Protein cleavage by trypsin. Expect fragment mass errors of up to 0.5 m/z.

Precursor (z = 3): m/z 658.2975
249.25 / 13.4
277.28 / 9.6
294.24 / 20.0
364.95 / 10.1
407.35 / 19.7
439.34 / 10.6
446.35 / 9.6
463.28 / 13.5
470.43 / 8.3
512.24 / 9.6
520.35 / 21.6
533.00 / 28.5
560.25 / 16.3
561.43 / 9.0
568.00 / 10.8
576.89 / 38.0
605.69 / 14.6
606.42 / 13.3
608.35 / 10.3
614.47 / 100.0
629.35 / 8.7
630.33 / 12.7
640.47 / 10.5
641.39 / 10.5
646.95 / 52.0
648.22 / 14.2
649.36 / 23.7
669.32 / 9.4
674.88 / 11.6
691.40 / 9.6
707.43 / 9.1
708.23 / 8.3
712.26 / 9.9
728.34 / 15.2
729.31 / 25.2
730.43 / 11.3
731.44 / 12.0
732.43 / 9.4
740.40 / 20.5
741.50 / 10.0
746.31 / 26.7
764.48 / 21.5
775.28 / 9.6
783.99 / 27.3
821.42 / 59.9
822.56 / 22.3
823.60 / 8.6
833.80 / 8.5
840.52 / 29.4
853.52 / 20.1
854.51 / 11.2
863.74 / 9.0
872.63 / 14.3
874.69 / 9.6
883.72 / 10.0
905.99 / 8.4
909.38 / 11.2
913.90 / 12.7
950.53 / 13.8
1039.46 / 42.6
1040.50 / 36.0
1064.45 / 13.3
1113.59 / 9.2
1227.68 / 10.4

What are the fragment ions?
294.24: y2; 407.35: y3; 520.35: y4; 649.36: y5; 764.48: y6; 821.42: y7; 950.53: y8; 533.00: y9^2; 1227.68: y10; 614.47: y10^2; 707.43: y12^2; 872.63: y15^2; 560.25: b5; 746.31: b7; 909.38: b8; 512.24: b9^2; 576.89: b10^2; 783.99: b14^2; 840.52: b15^2; 913.90: b16^2; 728.34: b7-18; 729.31: b7-17; 446.35: b8-18^2 or b4; 730.43: b7-17 13C; 822.56: y7 13C

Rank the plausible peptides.
- DNDTNSVYNEGDELIFK: 0.99

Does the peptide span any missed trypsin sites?
No.

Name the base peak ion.
At m/z 614.47: y10^2, corresponding to the last 10 residues (YNEGDELIFK), charge 2+.